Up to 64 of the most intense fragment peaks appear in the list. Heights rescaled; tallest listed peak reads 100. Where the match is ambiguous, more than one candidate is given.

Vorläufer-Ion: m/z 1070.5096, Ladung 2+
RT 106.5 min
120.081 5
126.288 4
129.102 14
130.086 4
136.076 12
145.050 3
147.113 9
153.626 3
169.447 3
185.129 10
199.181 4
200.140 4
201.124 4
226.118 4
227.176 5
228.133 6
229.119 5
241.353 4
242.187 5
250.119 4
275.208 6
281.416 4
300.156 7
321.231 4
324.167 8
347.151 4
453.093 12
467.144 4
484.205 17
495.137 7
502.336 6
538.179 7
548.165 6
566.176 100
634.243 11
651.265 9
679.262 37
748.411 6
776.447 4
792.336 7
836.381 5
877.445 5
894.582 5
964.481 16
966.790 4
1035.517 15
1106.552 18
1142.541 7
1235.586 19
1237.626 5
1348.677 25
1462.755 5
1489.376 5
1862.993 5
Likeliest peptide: LADC[+47.9847]DLIIEAASEDMNIKK
ID confidence: fairly confident
Formula: C88H150N22O35S2
Calculated monoisotopic mass: 2139.0075 Da
Precursor mass error: -1.3 ppm
Explained intensity: 73%
Cleavages seen: 14 of 18
Stretches of unproven order: L1-A2, C4-D5, D14-M15, N16-I17
Matched peaks:
120.081 5 [unknown]
126.288 4 [unknown]
129.102 14 [y1-H2O]
130.086 4 [y1-NH3]
136.076 12 [unknown]
145.050 3 [unknown]
147.113 9 [y1]
153.626 3 [unknown]
169.447 3 [unknown]
185.129 10 [b2]
199.181 4 [int. LI-CO]
200.140 4 [int. NI-CO]
201.124 4 [int. DL-CO]
226.118 4 [unknown]
227.176 5 [int. LI]
228.133 6 [int. NI]
229.119 5 [int. DL]
241.353 4 [unknown]
242.187 5 [int. IK]
250.119 4 [unknown]
275.208 6 [y2]
281.416 4 [unknown]
300.156 7 [b3]
321.231 4 [unknown]
324.167 8 [unknown]
347.151 4 [unknown]
453.093 12 [int. ADC[+47.9847]D]
467.144 4 [unknown]
484.205 17 [unknown]
495.137 7 [int. DC[+47.9847]DL]
502.336 6 [y4]
538.179 7 [a5]
548.165 6 [b5-H2O]
566.176 100 [b5]
634.243 11 [unknown]
651.265 9 [a6]
679.262 37 [b6]
748.411 6 [y6]
776.447 4 [unknown]
792.336 7 [b7]
836.381 5 [unknown]
877.445 5 [y7]
894.582 5 [unknown]
964.481 16 [y8]
966.790 4 [unknown]
1035.517 15 [y9]
1106.552 18 [y10]
1142.541 7 [unknown]
1235.586 19 [y11]
1237.626 5 [unknown]
1348.677 25 [y12]
1462.755 5 [unknown]
1489.376 5 [unknown]
1862.993 5 [unknown]

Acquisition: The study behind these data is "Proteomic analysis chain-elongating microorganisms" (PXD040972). Recorded for this sample: organism: Clostridium kluyveri-dominated enrichment culture; material: cell pellet; medium: mineral medium. The protein sample was treated with trypsin for digestion. Instrument = Q Exactive; fragmentation = HCD.